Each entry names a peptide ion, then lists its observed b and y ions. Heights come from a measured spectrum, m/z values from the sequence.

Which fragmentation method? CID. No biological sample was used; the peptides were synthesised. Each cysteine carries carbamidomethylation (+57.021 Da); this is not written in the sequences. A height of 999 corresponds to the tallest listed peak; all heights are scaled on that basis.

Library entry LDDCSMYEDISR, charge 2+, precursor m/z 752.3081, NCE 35
```text
229.118 20 b2
262.151 140 y2
344.145 70 b3
375.235 120 y3
490.262 340 y4
504.176 100 b4
580.739 70 y9++
591.208 90 b5
619.305 470 y5
638.253 230 y10++
695.766 130 y11++
722.248 270 b6
782.368 999 y6
885.312 160 b7
913.408 390 y7
1000.440 559 y8
1014.354 120 b8
1129.381 90 b9
1160.471 130 y9
1242.465 140 b10
1275.498 160 y10
1329.497 40 b11
1390.525 30 y11
```

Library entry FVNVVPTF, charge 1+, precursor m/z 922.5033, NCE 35
```text
361.187 120 b3
364.187 100 y3
460.255 350 b4
463.255 50 y4
559.324 999 b5
656.377 20 b6
757.424 50 b7
```

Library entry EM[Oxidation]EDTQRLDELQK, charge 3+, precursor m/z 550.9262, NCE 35
```text
194.631 120 y3++
259.153 440 y4++
275.171 20 y2
277.085 10 b2
373.208 20 y6++
388.255 230 y3
451.259 350 y7++
515.288 300 y8++
517.298 260 y4
521.155 20 b4
565.812 679 y9++
623.325 999 y10++
632.325 300 y5
687.847 939 y11++
688.804 559 b11++
745.409 150 y6
752.833 20 b12++
1245.643 40 y10
```

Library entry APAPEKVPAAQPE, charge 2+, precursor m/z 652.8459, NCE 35
```text
240.134 20 b3
245.113 410 y2
373.172 20 y3
515.246 10 y5
530.793 130 b11++
533.282 160 y10++
568.801 40 y11++
579.319 100 b12++
594.325 40 b6
612.299 150 y6
617.327 30 y12++
693.393 120 b7
711.367 20 y7
839.462 10 y8
861.483 40 b9
932.520 120 b10
1060.579 999 b11
1065.557 130 y10
1136.595 30 y11
```

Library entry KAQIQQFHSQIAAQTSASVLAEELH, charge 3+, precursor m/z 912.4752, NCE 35
```text
269.161 20 y2
285.174 10 b5++
328.198 10 b3
398.203 80 y3
441.282 70 b4
484.756 20 y9++
491.267 70 b8++
527.246 150 y4
528.272 60 y10++
534.783 80 b9++
569.341 60 b5
578.796 30 y11++
598.283 539 y5
642.825 30 y12++
655.354 589 b11++
678.344 20 y13++
690.873 809 b12++
697.399 60 b6
711.367 430 y6
713.862 90 y14++
726.391 869 b13++
770.404 30 y15++
790.421 999 b14++
810.436 300 y7
834.434 90 y16++
840.944 709 b15++
844.468 150 b7
877.950 40 y17++
884.460 579 b16++
897.468 440 y8
919.979 50 b17++
946.479 100 y18++
963.495 320 b18++
968.505 400 y9
981.526 160 b8
1013.029 519 b19++
1020.013 40 y19++
1055.537 659 y10
1068.558 80 b9
1069.571 759 b20++
1084.043 30 y20++
1105.090 490 b21++
1148.072 40 y21++
1156.584 619 y11
1169.611 350 b22++
1196.617 60 b10
1204.614 60 y22++
1234.132 320 b23++
1268.643 150 y23++
1284.643 220 y12
1290.674 549 b24++
1304.162 120 y24++
1309.701 90 b11
1355.680 290 y13
1380.738 50 b12
1426.717 230 y14
1451.775 70 b13
1539.801 50 y15
1579.834 10 b14
1754.892 10 y17
```

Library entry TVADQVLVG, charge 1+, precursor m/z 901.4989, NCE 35
```text
515.246 32 b5
614.314 174 b6
701.383 16 y7
727.398 301 b7
826.467 999 b8
```